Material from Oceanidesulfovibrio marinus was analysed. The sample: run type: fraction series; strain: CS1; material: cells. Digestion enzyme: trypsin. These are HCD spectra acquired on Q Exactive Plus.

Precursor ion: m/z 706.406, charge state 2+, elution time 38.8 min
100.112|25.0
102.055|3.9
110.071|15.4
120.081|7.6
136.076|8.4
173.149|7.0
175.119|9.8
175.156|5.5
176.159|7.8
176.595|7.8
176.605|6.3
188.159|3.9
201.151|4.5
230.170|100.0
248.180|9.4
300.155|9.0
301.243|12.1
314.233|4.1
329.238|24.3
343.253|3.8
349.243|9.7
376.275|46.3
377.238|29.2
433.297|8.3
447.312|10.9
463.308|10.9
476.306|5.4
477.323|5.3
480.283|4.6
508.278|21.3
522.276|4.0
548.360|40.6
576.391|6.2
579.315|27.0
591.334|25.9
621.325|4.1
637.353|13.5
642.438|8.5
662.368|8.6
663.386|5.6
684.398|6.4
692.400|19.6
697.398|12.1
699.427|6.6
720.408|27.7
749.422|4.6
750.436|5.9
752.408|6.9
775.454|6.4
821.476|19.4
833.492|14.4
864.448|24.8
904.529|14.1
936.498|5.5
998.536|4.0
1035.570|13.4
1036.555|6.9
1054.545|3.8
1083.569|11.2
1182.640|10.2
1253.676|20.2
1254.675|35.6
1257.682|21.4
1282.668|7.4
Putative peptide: [+229.1629]-FMAIGDTAK[+229.1629] 99%
Modifications: a TMT 6/10/11-plex tag on the N-terminus and a TMT 6/10/11-plex tag on K9 | Elemental formula: C58[13C]8H108N12[15N]2O17S | Calculated mass: 1410.7947 Da | Source protein: Alpha-2-macroglobulin family protein (E8L03_03960, A0ABX6NE97) | Measured neutral mass: 1410.797 Da
Assignments: imm(F) 120.08, whole tag 230.17, a1 349.24, y1 376.28, b1 377.24, y2 447.31, a2 480.28, b2 508.28, y3 548.36, b3 579.32, y4 663.39, b4 692.40, p-H2O 2+ 697.40, y5 720.41, b5 749.42, y6 833.49, b6 864.45, y7 904.53, y8 1035.57